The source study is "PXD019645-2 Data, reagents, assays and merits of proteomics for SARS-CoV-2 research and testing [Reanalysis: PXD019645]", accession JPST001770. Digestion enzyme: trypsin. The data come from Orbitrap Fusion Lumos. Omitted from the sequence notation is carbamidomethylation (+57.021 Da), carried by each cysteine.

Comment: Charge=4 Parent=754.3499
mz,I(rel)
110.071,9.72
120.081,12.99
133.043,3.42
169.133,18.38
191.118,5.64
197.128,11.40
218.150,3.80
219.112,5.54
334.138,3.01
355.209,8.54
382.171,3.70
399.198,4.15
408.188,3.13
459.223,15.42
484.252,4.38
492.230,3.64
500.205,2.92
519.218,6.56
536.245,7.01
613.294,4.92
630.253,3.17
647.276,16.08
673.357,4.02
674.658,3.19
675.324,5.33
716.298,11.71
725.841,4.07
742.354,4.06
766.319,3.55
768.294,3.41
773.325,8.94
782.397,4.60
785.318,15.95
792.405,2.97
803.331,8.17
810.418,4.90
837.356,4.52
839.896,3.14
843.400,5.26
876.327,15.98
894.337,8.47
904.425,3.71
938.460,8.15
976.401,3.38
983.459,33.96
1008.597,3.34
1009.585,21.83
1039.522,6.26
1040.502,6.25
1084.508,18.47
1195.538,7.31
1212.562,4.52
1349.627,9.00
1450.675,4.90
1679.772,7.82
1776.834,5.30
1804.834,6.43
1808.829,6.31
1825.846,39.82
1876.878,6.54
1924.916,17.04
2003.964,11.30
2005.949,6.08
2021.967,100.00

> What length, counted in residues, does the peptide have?
Length: 26 residues.

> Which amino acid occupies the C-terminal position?
Lysine (K).

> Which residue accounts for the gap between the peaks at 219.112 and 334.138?
Measured gap 115.026 versus residue mass 115.027: a match to aspartate (D).

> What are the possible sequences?
FADGQQCSVPVFDITHQTPLCEEHAK
Posterior probability: 99%

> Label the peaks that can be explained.
2021.967  y17+
1825.846  y15+
983.459  y8+
1084.508  y9+
169.133  internal-VP-CO
1924.916  y16+
647.276  b6+
876.327  b8-H2O+
459.223  internal-PVFD
120.081  Imm-F
197.128  internal-VP
2003.964  y17-H2O+
110.071  Imm-H
1349.627  y11+
773.325  y6+
355.209  y3+
894.337  b8+
1195.538  y10-NH3+
519.218  b5+
1808.829  y15-NH3+
191.118  a2+
219.112  b2+
675.324  y11++
613.294  y5+
1450.675  y12+
1212.562  y10+
484.252  y4+
725.841  y12++
673.357  internal-PVFDIT
218.150  y2+
904.425  y15-H2O++
492.230  y8++
766.319  internal-PLCEEH
133.043  Imm-C(cam)
674.658  y17+++
630.253  b6-NH3+
839.896  y14++
334.138  b3+

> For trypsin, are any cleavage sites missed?
It has none.

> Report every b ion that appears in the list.
b2, b3, b5, b6 and b8.